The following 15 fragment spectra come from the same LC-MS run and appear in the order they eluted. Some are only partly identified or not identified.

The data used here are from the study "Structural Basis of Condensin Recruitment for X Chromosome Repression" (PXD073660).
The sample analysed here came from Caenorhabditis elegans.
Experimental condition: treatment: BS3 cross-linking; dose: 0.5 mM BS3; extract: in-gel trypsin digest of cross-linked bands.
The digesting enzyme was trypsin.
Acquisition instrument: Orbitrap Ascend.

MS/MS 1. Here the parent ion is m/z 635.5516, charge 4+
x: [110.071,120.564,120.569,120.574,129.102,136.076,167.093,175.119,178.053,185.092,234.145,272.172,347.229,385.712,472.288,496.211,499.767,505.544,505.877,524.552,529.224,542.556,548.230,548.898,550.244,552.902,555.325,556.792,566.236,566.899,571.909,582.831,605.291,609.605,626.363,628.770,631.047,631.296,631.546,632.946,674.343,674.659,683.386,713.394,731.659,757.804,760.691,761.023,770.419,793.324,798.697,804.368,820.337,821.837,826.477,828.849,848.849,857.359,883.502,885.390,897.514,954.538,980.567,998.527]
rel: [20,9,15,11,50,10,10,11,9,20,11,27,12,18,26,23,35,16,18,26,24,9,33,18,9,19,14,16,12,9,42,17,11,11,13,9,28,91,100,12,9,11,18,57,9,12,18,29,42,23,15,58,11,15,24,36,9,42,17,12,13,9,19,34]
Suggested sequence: none found
Observed mass: 2538.177 Da

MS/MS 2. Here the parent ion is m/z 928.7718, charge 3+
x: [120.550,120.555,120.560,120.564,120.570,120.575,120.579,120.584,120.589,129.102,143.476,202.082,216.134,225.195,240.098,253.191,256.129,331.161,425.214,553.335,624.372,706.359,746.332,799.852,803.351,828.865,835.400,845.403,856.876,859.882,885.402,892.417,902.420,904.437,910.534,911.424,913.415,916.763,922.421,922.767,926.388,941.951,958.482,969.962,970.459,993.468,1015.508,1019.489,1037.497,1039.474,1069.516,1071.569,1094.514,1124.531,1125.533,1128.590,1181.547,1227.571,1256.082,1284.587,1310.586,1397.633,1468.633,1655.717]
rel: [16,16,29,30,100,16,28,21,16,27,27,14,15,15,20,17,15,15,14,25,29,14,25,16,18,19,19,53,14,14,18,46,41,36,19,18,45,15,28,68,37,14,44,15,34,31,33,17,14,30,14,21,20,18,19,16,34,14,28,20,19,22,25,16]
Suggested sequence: none found
Observed mass: 2783.294 Da

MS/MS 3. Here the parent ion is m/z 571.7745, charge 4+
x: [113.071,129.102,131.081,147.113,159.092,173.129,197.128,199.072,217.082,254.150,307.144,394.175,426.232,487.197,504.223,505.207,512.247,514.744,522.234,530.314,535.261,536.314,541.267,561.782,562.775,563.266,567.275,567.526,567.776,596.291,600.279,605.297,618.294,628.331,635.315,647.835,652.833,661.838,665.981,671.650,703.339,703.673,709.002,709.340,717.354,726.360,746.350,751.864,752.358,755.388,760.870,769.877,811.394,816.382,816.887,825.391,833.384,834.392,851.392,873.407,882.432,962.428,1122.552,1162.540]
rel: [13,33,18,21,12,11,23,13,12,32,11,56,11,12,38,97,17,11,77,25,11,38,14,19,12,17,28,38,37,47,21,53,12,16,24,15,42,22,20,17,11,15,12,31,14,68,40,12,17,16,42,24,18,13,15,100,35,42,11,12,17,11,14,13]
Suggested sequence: GTIANDKGEHVSIESE(-h2o)IQSC(cam)K
Confidence in the match: outside chance, 35%
Could also be: GTIANDKGEHVS(-h2o)IESEIQSC(cam)K [outside chance, 20%]; GTIANDKGEHVSIES(-h2o)EIQSC(cam)K [outside chance, 15%]; GTIANDKGEHVSIE(-h2o)SEIQSC(cam)K [outside chance, 10%]
Observed mass: 2283.069 Da
Fragment matches (first sequence): b16^2 825.391, y4-NH3 505.207, y4 522.234, b14^2 726.360, y3 394.175, b12^2 605.297, b12-H2O^2 596.291, b13-H2O^2 652.833, b15-H2O^2 760.870, y6 746.350, p-NH3^4 567.526, y4-H2O 504.223, p-NH3^4+i 567.776, y7 833.384, y1-H2O 129.102, b3-H2O 254.150, y19^3 709.340, p-H2O^4 567.275, y5 635.315, b15^2 769.877, b13^2 661.838, y1 147.113, b11^2 561.782, a2 131.081, b10^2 512.247, y18^3 671.650, b16-H2O^2+i 816.887, b14-H2O^2 717.354, b11 1122.552, y10 1162.540, b16-H2O^2 816.382, int SE(-h2o) 199.072, int ES 217.082, y5-NH3 618.294, y2 307.144, y8 962.428

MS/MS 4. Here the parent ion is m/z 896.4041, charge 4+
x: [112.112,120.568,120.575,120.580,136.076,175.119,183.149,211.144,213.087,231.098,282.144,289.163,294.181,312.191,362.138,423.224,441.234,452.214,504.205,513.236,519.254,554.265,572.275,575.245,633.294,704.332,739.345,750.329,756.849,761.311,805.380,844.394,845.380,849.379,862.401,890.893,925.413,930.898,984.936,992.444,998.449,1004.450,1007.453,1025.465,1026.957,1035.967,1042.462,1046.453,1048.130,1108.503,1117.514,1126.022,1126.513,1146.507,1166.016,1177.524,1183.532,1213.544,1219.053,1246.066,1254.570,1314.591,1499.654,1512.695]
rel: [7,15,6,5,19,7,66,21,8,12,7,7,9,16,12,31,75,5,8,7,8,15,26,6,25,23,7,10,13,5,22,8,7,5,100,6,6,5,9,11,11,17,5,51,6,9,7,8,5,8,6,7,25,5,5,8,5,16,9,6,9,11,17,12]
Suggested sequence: (+26)-ALTEMPDYQAADERPNNQPTTSTYGTANTENR
Confidence in the match: probable, 85%
Mods: an acetaldehyde adduct on the N-terminus
Observed mass: 3581.587 Da
Order not shown by the fragments: A1-L2, P6-Q9, E13-Q18, P19-T20, T29-E30
Fragment matches: y8 862.401, b4 441.234, a2 183.149, y9 1025.465, b4-H2O 423.224, b5 572.275, y10 1126.513, y5 633.294, y6 704.332, y7 805.380, b2 211.144, imm(Y) 136.076, y27^3 1004.450, y11 1213.544, b3 312.191, b5-H2O 554.265, y14^2 756.849, int TE 231.098, y14 1512.695, int TEM 362.138, y12 1314.591, b18^2 1035.967, y22^2 1219.053, y23^2 1254.570, b3-H2O 294.181, y10-H2O 1108.503, int PD 213.087, int PDYQ 504.205, y4 519.254, y8-H2O 844.394, y20^2 1126.022, y2 289.163, y9^2 513.236, y8-NH3 845.380, y1 175.119, int PDYQA 575.245, b18-H2O^2 1026.957, y23-NH3^2 1246.066, y20-NH3^2 1117.514, b10 1146.507, y9-H2O 1007.453, y28^3 1048.130, y21^2 1183.532, b15-NH3^2 849.379

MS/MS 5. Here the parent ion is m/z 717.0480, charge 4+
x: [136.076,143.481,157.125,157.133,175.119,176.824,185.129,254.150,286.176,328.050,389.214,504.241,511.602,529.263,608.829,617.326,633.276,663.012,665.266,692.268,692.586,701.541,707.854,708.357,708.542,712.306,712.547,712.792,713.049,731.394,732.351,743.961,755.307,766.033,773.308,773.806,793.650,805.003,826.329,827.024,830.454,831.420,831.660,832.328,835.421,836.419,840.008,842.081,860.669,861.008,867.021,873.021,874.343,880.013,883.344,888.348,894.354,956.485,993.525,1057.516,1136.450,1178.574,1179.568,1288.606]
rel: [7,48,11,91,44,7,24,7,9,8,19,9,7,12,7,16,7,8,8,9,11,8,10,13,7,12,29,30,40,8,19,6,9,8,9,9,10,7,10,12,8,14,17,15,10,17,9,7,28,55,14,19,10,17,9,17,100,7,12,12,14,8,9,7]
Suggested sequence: ALTSDDDRPYADTDSM(ox)PEVDLDVDR plus a calcium ion in place of two protons (+37.947 Da), site not determined
Confidence in the match: uncertain, 40%
Observed mass: 2864.163 Da
Fragment matches: y23^3 894.354, a2 157.133, y22^3+i 861.008, y1 175.119, p-NH3^4+i 713.049, p-NH3^4 712.792, p-H2O^4 712.547, y22^3 860.669, b2 185.129, y6 732.351, y3 389.214, y21^3 831.660, y5 617.326, y7 831.420, y9^2 529.263, y9 1057.516, y4 504.241, b3 286.176, y13^2+i 773.806, y13^2 773.308, imm(Y) 136.076

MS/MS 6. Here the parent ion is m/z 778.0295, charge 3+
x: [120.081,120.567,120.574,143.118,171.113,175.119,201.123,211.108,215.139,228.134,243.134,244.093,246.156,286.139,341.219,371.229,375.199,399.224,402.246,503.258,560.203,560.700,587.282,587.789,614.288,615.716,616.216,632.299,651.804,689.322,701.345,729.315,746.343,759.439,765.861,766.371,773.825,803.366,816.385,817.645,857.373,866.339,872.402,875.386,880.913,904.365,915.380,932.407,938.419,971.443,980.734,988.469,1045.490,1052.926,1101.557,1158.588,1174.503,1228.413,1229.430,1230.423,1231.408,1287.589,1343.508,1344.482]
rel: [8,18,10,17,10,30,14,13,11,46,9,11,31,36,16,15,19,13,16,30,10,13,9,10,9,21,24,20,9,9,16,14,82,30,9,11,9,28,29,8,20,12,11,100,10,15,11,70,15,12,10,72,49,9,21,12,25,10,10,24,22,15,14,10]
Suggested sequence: VQLTQMDDDQLLE(cam)NEQEAR
Confidence in the match: uncertain, 55%
Could also be: VQLTQMDDD(cam)QLLENEQEAR [outside chance, 5%]; VQLTQMDD(cam)DQLLENEQEAR [outside chance, 5%]
Observed mass: 2331.067 Da
Fragment matches (first sequence): y6 746.343, y7 932.407, y8 1045.490, b2 228.134, y2 246.156, y4 503.258, y1 175.119, b7 816.385, b10 1174.503, y5 632.299, y3 375.199, b3 341.219, b11 1287.589, y6-NH3 729.315, b2-NH3 211.108, int DQ 244.093, y7-NH3 915.380, int LT 215.139, y5-H2O 614.288

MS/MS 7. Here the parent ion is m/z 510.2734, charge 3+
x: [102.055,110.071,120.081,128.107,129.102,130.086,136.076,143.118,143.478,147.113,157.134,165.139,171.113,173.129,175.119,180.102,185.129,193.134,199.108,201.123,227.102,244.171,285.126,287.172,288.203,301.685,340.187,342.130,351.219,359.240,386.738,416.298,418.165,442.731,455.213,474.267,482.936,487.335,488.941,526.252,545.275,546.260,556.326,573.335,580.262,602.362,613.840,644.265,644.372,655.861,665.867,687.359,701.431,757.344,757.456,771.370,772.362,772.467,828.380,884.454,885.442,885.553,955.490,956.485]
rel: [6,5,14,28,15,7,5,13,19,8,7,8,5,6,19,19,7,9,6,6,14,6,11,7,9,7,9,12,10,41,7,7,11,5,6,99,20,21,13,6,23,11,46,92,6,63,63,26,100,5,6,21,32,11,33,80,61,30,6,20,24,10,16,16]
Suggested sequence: (ac)-KLM(ox)DPELAVDALR
Confidence in the match: uncertain, 55%
Observed mass: 1527.798 Da
Fragment matches: y6 644.372, y4 474.267, y5 573.335, b6 772.362, y3 359.240, y7 757.456, b7 885.442, y1 175.119, b8 956.485, a1 143.118, p-CH4SO^3 488.941, int DPE 342.130, b4 546.260, y2 288.203, int PEL 340.187, y5^2 287.172, imm(E) 102.055, int DPEL 455.213, b1 171.113

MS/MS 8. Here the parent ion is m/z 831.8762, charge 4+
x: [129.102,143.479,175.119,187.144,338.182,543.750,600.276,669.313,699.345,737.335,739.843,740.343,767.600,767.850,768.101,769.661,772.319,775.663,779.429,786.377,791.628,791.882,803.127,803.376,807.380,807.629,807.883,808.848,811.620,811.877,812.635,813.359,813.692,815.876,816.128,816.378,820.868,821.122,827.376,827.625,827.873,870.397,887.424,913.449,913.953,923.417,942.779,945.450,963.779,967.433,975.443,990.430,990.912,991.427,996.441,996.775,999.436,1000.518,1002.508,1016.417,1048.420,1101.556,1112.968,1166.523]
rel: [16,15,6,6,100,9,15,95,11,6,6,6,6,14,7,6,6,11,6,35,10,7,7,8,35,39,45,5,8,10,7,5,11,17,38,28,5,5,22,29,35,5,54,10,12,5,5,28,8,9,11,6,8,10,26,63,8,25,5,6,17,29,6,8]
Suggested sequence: AADDRNETGRPAT(ph)PTM(ox)EADKTLTSVFDYR
Confidence in the match: favoured, 80%
Observed mass: 3323.476 Da
Fragment matches: y2 338.182, b13-H3PO4^2 669.313, b27^3+i 996.775, y7 887.424, p-H3PO4^4+2i 807.883, p-H3PO4^4+i 807.629, p-CH4SO^4+i 816.128, p-NH3^4+i 827.873, y6 786.377, p-H3PO4^4 807.380, y9 1101.556, p-NH3^4 827.625, y16^2 945.450, p-CH4SO^4+2i 816.378, b27^3 996.441, y8 1000.518, p-H2O^4 827.376, p-CH4SO^4 815.876, b19^2 1048.420, y4 600.276, y26^4+i 767.850, y16-CH4SO^2+i 913.953, b21^3 775.663, y5 699.345, b22^3+i 813.692, y16-CH4SO^2 913.449, b10^2 543.750, b19-H3PO4^2 999.436, b11-NH3 1166.523, b18^2 990.912, y26^4+2i 768.101, y1 175.119, y26^4 767.600, b7 772.319, b22^3 813.359, y7-NH3 870.397

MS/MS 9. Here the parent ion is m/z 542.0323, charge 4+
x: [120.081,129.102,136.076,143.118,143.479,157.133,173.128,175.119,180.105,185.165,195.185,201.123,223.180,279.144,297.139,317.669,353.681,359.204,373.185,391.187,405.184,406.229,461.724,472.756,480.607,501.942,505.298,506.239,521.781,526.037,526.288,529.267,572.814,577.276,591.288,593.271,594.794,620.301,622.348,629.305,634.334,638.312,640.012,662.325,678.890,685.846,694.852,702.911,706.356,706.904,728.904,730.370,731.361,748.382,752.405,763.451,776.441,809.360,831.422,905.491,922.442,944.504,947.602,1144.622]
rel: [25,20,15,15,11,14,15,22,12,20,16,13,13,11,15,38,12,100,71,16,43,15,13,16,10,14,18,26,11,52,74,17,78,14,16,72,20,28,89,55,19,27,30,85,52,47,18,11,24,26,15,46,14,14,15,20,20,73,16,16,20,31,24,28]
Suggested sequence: (carb)-VHINGC(cam)HTLLSLALSM(ox)PSR
Confidence in the match: outside chance, 35%
Observed mass: 2164.100 Da
Fragment matches: y3 359.204, y5 593.271, b11-H2O^2 629.305, b13^2 730.370, b11^2 638.312, y4 506.239, y6 706.356, y1 175.119, b12^2 694.852, y5^2 297.139, y6^2 353.681, y3^2 180.105

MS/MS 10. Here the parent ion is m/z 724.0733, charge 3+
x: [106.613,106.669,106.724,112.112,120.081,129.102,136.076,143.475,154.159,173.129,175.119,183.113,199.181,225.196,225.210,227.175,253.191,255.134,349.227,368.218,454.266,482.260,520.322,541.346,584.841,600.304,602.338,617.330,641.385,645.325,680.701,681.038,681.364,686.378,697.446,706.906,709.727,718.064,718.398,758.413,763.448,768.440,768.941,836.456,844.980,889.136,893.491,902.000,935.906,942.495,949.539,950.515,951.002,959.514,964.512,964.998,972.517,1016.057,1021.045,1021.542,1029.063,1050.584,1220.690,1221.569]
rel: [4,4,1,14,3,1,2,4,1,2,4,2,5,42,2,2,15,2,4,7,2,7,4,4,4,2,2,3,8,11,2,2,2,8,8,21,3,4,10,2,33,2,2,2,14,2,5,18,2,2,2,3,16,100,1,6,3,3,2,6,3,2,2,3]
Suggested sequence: (+26)-ILDNYLMLEVKDRPVIGR
Confidence in the match: favoured, 80%
Observed mass: 2169.198 Da
Fragment matches: y16^2 959.514, a2 225.196, y13^2 763.448, y12^2 706.906, y15^2 902.000, y16-NH3^2 951.002, b2 253.191, a1 112.112, y14^2 844.980, b5 645.325, p-NH3^3 718.398, y11^2 641.385, y6 697.446, b3 368.218, b4 482.260, y15-NH3^2 893.491, y5 541.346, y6^2 349.227, y9^2 520.322, y1 175.119, p-H2O^3 718.064, y10^2 584.841, y16-H2O^2 950.515, y17^2 1016.057, a5 617.330, imm(Y) 136.076, a4 454.266, b6 758.413

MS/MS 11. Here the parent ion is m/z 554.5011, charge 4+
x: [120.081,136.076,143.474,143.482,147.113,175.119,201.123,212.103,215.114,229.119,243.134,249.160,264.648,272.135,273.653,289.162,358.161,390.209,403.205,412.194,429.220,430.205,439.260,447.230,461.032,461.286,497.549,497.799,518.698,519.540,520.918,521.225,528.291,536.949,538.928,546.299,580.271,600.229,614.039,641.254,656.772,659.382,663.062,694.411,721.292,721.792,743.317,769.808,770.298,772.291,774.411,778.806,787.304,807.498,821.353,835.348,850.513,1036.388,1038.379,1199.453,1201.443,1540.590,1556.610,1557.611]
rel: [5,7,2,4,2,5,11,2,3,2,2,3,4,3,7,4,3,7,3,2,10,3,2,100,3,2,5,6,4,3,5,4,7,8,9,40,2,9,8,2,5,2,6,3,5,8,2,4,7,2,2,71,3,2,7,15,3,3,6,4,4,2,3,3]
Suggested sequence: NPNEEGMLEYIEDIVGTNR and a sodium ion in place of a proton (+21.982 Da), position not fixed by the fragments
Confidence in the match: probable, 90%
Observed mass: 2213.975 Da
Fragment matches: y4 447.230, y5 546.299, int DI-CO 201.123, y4-H2O 429.220, y3 390.209, y5-H2O 528.291, y5^2 273.653, imm(Y) 136.076, y1 175.119, int YIED 521.225, y5-H2O^2 264.648, b10 1199.453, y2 289.162, y4-H2O^2 215.114, b13+i 1557.611, y4-NH3 430.205, int IED 358.161, y2-NH3 272.135, b13 1556.610, b7 772.291, int DI 229.119, y6 659.382, b6 641.254, b2 212.103, int IE 243.134, y7 774.411

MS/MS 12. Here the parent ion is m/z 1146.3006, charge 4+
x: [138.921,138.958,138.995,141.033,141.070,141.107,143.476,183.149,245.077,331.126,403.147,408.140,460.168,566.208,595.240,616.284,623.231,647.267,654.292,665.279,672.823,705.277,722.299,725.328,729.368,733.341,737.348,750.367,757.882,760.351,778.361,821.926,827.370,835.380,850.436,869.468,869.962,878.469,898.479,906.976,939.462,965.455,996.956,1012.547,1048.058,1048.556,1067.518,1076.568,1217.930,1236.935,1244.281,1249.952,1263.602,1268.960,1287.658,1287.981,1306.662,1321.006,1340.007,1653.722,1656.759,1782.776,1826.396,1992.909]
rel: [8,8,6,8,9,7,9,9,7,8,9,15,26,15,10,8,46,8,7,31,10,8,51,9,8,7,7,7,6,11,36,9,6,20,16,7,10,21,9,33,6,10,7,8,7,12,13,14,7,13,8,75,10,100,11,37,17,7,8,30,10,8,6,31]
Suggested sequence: unknown
Observed mass: 4581.173 Da

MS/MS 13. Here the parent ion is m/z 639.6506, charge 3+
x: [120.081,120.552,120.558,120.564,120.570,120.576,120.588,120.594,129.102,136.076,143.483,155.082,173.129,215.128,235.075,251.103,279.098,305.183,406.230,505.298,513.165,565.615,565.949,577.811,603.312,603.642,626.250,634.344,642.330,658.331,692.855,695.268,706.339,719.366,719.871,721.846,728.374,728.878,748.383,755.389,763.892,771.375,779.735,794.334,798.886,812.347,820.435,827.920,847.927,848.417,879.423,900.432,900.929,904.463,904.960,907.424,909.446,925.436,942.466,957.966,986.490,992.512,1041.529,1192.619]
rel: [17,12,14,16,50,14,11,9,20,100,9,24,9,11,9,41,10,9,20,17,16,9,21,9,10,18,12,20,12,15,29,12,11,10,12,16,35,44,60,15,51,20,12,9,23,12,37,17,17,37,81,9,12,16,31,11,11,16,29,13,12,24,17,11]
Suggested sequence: DYAM(diox)IVSLLMNEVTSAK
Confidence in the match: probable, 90%
Mods: dioxidation on M4
Observed mass: 1915.930 Da
Order not shown by the fragments: D1-Y2, A3-M4, S15-K17
Fragment matches: imm(Y) 136.076, y8 879.423, y7 748.383, a2 251.103, y9 992.512, y1-H2O 129.102, y4 406.230, y6 634.344, y5 505.298, b8 925.436, b4 513.165, b5 626.250, b7 812.347, b8-H2O 907.424, y11 1192.619, b2 279.098, y3 305.183, b7-H2O 794.334

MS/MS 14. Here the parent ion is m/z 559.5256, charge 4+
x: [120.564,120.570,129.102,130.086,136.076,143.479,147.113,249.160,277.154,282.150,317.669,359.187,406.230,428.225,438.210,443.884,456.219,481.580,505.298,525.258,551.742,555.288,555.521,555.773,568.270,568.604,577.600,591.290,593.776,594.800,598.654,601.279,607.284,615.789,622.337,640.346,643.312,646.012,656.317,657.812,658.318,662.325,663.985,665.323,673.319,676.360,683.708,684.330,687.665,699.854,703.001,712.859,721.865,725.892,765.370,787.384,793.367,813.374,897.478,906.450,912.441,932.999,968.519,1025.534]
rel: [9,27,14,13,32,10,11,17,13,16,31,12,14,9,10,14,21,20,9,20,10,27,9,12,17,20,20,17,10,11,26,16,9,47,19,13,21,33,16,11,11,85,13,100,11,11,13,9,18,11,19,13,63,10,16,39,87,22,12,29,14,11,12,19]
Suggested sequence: GVRDYAMIVSLLMNEVTSAK + a calcium ion in place of two protons (+37.947 Da) (site open)
Confidence in the match: uncertain, 40%
Observed mass: 2234.073 Da
Fragment matches: y12^2 665.323, b7 793.367, b6 662.325, y13^2 721.865, y11^2 615.789, y14^2 787.384, imm(Y) 136.076, b8 906.450, b5 591.290, y12-H2O^2 656.317, a7 765.370, a2 129.102, y4 406.230, y13-H2O^2 712.859, y1-NH3 130.086, y1 147.113, y5 505.298, b4 428.225

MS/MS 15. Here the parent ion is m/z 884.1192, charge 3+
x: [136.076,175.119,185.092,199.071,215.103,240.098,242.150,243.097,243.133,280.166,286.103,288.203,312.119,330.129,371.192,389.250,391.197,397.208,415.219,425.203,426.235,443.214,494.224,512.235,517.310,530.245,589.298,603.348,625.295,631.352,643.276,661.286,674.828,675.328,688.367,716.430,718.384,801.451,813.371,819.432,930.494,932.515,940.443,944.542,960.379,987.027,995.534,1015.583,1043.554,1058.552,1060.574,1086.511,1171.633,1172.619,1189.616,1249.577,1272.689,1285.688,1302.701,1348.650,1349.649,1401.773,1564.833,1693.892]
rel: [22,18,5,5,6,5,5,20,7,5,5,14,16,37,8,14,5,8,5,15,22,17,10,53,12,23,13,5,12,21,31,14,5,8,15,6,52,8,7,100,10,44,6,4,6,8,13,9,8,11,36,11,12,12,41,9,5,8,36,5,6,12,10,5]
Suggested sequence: (+26)-TDSLSMPSIQYVLEQLTSNQTLR
Confidence in the match: favoured, 75%
Observed mass: 2649.336 Da
Fragment matches: y7 819.432, b5-H2O 512.235, y6 718.384, y8 932.515, y10 1189.616, b3 330.129, y9 1060.574, y11 1302.701, b6-H2O 643.276, b5 530.245, imm(Y) 136.076, int PSIQ 426.235, y5 631.352, b2 243.097, y1 175.119, b4 443.214, b3-H2O 312.119, int PSIQYV 688.367, b4-H2O 425.203, y2 288.203, b6 661.286, y3 389.250, int PSIQY 589.298, y17^2 995.534, y12 1401.773, y4 517.310, b10 1086.511, y13 1564.833, b11 1249.577, y17-NH3^2 987.027, y9-NH3 1043.554, int LEQ 371.192, int LE 243.133, b12+i 1349.649, b9-H2O 940.443, a2 215.103, a4 415.219, int QYV 391.197, int IQ 242.150, b12 1348.650, int PS 185.092